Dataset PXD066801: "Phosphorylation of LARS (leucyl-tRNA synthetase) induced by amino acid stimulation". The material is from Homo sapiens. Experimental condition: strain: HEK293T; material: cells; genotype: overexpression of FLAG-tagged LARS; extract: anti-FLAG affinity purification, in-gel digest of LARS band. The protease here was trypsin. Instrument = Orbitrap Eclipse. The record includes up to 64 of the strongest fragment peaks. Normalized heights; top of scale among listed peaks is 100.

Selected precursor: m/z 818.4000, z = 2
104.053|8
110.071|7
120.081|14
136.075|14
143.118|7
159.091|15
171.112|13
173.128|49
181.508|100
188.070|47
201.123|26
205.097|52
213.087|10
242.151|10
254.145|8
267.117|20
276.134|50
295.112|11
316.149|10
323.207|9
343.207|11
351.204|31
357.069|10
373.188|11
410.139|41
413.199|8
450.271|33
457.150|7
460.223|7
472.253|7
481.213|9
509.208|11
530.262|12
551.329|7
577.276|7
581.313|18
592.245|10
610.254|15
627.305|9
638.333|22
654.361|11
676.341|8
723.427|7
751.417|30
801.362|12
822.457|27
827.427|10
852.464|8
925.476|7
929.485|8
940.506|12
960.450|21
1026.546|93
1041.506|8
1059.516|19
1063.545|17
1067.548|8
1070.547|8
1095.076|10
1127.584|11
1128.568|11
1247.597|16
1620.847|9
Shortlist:
1) MYDVTPPGVVMGLAW (99%)
Modified residues: none; Precursor error: +1.1 ppm; Bond coverage: 10 of 14; Taxon: Homo sapiens; Neutral mass: 1634.785 Da
Explained peaks:
- Imm-M, 104.053
- Imm-Y, 136.075
- Imm-W, 159.091
- y1, 205.097
- int GLA, 242.151
- a2, 267.117
- y2, 276.134
- b2, 295.112
- int DVT, 316.149
- int PPGV, 351.204
- int MGLA, 373.188
- b3, 410.139
- int PPGVV, 450.271
- a4, 481.213
- b4, 509.208
- y5, 577.276
- int PPGVVM, 581.313
- b5-H2O, 592.245
- b5, 610.254
- y6, 676.341
- y9, 929.485
- b9, 960.450
- y10, 1026.546
- b10-H2O, 1041.506
- b10, 1059.516
- y11, 1127.584
- b12, 1247.597